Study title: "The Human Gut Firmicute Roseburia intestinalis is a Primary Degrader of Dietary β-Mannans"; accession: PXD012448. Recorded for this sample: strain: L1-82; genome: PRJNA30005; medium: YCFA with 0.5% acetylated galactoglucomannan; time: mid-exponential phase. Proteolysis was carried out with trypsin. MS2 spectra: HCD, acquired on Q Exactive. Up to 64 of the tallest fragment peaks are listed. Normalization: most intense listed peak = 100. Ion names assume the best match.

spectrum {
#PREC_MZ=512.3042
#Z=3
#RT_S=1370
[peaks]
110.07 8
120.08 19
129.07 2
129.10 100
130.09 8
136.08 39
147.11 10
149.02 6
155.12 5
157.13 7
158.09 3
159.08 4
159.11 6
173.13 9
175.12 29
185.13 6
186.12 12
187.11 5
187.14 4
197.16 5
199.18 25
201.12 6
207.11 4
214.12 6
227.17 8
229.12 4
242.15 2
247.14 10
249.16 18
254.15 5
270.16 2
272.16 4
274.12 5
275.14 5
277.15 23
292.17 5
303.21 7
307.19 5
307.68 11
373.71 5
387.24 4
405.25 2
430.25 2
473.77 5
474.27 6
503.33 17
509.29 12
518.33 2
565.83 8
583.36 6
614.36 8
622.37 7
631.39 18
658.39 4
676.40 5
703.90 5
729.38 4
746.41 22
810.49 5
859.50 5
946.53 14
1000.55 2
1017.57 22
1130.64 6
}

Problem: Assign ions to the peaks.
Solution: imm(Y) 136.08 | internal-IA-28 157.13 | y(1)-17 158.09 | internal-AS 159.08 | internal-SL-28 173.13 | y(1) 175.12 | internal-IA 185.13 | internal-LI-28 199.18 | internal-SL 201.12 | internal-LI 227.17 | internal-LD 229.12 | internal-YL-28 249.16 | internal-IAS-18 254.15 | internal-IAS 272.16 | b(2)-17 275.14 | internal-YL 277.15 | b(2) 292.17 | y(2) 303.21 | y(5)-18^2 307.19 | y(5)-17^2 307.68 | y(6)^2 373.71 | b(3)-18 387.24 | b(3) 405.25 | y(7)^2 430.25 | y(8)^2 473.77 | y(8)^2+i 474.27 | y(4) 503.33 | y(9)^2 509.29 | b(4) 518.33 | y(10)^2 565.83 | y(5)-17 614.36 | y(11)^2 622.37 | y(5) 631.39 | b(6)-18 658.39 | b(6) 676.40 | y(12)^2 703.90 | y(6)-17 729.38 | y(6) 746.41 | y(7) 859.50 | y(8) 946.53 | y(9)-17 1000.55 | y(9) 1017.57 | y(10) 1130.64

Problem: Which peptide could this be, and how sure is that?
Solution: KYLIASLDQSLKR
Estimated confidence: 99%

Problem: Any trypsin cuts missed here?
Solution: The number of missed sites is 2: after K1 and K12.

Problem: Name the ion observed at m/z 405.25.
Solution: The m/z 405.25 peak is b(3), meaning the first 3 residues (KYL), charge 1+.

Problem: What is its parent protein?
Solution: L-glyceraldehyde 3-phosphate reductase (gpr_2, C7G8F9), residues 113 to 125.

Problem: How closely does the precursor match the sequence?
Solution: The mass error is +1.9 ppm, as the calculated m/z is 512.3032.